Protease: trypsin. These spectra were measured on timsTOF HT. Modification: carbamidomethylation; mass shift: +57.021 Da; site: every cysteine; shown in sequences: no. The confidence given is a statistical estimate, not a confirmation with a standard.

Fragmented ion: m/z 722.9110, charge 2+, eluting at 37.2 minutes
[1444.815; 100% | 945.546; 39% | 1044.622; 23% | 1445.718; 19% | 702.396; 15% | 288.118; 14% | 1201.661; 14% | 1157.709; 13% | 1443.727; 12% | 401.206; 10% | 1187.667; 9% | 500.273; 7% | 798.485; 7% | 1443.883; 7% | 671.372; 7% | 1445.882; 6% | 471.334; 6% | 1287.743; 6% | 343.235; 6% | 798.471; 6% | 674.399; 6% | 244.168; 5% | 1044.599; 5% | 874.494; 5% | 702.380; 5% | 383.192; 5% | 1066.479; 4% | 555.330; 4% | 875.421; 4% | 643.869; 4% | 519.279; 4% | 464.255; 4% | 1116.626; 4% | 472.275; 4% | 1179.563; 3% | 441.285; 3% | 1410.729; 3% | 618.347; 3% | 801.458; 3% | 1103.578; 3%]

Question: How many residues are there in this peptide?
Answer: It contains 13 residues.

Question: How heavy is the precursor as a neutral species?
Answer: 1443.807 Da. Working: subtract the proton mass 1.00728 from the m/z, then multiply by 2.

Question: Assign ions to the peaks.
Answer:
| m/z | ion |
|---|---|
| 244.168 | y2+ |
| 288.118 | b3+ |
| 343.235 | y3+ |
| 383.192 | b4-H2O+ |
| 401.206 | b4+ |
| 441.285 | internal-NVKV |
| 471.334 | y4+ |
| 472.275 | a5+ |
| 500.273 | b5+ |
| 643.869 | y11++ |
| 798.485 | y7+ |
| 875.421 | b8+ |
| 945.546 | y8+ |
| 1044.622 | y9+ |
| 1157.709 | y10+ |
| 1201.661 | b11+ |
| 1444.815 | parent+ |

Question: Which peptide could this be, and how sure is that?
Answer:
  TGELVFNNVKVPK (confident, 99%)

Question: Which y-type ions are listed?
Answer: y2, y3, y4, y7, y8, y9, y10 and y11.

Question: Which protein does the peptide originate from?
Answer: glutaryl-CoA dehydrogenase (ETF) (D1632_09965, A0A3M7LBK6), residues 219 to 231; number of other genes with the same peptide: 1.

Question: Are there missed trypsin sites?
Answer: Missed cleavages: 1; C-terminal to K10.